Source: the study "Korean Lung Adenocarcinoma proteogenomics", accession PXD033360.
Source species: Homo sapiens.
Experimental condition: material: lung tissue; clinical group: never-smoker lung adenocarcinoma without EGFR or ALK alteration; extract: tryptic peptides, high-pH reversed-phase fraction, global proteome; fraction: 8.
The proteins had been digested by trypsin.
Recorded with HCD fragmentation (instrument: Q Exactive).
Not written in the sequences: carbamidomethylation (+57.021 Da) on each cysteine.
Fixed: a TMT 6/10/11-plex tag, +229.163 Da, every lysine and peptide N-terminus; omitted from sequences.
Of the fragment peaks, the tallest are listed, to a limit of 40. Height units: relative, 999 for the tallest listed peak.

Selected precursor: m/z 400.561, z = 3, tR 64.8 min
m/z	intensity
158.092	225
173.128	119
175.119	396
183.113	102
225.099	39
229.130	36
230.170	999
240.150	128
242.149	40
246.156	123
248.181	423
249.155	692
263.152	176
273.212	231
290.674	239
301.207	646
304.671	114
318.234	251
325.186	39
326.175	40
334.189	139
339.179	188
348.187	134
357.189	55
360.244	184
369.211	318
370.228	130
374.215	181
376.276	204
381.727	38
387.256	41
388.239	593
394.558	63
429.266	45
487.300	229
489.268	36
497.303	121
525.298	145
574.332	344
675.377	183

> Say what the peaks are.
175.119 = y1; 246.156 = y2; 374.215 = y3; 487.300 = y4; 574.332 = y5; 675.377 = y6; 301.207 = b1; 388.239 = b2; 525.298 = b3; 263.152 = b3²⁺; 357.189 = b5²⁺; 158.092 = y1-NH3; 229.130 = y2-NH3; 370.228 = b2-H2O; 304.671 = b4-H2O²⁺; 348.187 = b5-H2O²⁺; 273.212 = a1; 360.244 = a2; 497.303 = a3; 394.558 = precursor-H2O³⁺; 225.099 = SH internal; 242.149 = LQ internal; 230.170 = whole tag

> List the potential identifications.
ASHTSLQAR
P(correct): 0.99

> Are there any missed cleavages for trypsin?
Missed sites: 0.